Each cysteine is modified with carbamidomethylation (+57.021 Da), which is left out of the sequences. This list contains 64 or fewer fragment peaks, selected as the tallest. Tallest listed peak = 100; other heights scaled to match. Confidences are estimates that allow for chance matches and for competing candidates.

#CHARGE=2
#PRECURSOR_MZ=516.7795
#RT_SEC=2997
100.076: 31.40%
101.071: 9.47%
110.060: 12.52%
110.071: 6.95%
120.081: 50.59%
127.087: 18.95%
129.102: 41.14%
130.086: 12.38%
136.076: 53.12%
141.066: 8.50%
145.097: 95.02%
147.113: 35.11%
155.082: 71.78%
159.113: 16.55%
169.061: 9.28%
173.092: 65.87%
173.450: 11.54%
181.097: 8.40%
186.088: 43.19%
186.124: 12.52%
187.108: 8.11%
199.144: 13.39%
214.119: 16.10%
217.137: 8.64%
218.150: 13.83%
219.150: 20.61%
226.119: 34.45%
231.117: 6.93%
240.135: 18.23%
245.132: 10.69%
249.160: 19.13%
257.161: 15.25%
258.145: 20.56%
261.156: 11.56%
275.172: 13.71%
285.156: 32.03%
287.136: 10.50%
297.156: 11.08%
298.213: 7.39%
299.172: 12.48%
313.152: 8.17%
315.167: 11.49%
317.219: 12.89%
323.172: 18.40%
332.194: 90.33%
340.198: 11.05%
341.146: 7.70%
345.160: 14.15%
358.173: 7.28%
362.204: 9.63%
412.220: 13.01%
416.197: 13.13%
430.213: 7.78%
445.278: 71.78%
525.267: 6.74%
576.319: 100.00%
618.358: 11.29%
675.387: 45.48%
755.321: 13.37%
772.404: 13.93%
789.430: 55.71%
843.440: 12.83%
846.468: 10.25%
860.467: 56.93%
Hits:
  ATANVMLGQK, probability 99%
PTMs: none
Elemental formula: C43H77N13O14S
Precursor error: +1.0 ppm
Explained intensity: 70%
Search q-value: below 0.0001
Protein: peptidylprolyl isomerase (HMPREF0397_0661, D5RBS6)
Residues: 241-250
Organism: Fusobacterium nucleatum
Order taken from the database: A1-T2
Peak assignments: 147.113 -> y1, 275.172 -> y2, 332.194 -> y3, 445.278 -> y4, 576.319 -> y5, 675.387 -> y6, 789.430 -> y7, 860.467 -> y8, 173.092 -> b2, 358.173 -> b4, 129.102 -> y1-H2O, 130.086 -> y1-NH3, 257.161 -> y2-H2O, 258.145 -> y2-NH3, 315.167 -> y3-NH3, 772.404 -> y7-NH3, 843.440 -> y8-NH3, 155.082 -> b2-H2O, 226.119 -> b3-H2O, 341.146 -> b4-NH3, 145.097 -> a2, 186.088 -> AN internal, 186.124 -> NV-CO internal, 214.119 -> NV internal, 217.137 -> ML-CO internal, 231.117 -> VM internal, 245.132 -> ML internal, 285.156 -> ANV internal, 287.136 -> TAN internal, 299.172 -> LGQ internal, 345.160 -> NVM internal, 416.197 -> ANVM internal, 430.213 -> MLGQ internal, 101.071 -> Imm-Q

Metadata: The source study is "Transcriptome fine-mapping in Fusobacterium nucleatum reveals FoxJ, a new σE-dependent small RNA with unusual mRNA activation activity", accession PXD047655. Derived from Fusobacterium nucleatum subsp. nucleatum ATCC 23726. Conditions of this sample: strain: ATCC 23726; material: cells; genome: NZ_CP028109.1. Digest: trypsin. Recorded with HCD fragmentation (instrument: Orbitrap Fusion).